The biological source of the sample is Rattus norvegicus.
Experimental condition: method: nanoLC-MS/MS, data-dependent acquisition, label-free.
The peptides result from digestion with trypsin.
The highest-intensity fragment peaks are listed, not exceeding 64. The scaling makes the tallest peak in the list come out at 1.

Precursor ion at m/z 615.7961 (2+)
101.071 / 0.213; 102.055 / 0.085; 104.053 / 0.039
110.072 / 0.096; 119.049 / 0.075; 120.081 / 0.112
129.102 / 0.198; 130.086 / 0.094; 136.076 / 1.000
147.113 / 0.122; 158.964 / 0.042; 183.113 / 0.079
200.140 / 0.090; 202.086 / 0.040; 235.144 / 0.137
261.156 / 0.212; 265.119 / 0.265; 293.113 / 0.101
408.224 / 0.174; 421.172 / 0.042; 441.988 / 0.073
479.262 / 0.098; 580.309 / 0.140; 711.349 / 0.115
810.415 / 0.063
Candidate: YEQVMTAFGGK
How sure: firm, 99%
Molecular formula: C55H83N13O17S
Error: +2.1 ppm
Intensity explained: 83%
Bond coverage: 8 of 10
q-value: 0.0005
Termini: one end was not made by the enzyme
Peaks accounted for: 101.071 = immonium Q | 102.055 = immonium E | 104.053 = immonium M | 120.081 = immonium F | 129.102 = y1-H2O+ | 130.086 = y1-NH3+ | 136.076 = immonium Y | 147.113 = y1+ | 261.156 = y3+ | 265.119 = a2+ | 293.113 = b2+ | 408.224 = y4+ | 421.172 = b3+ | 479.262 = y5+ | 580.309 = y6+ | 711.349 = y7+ | 810.415 = y8+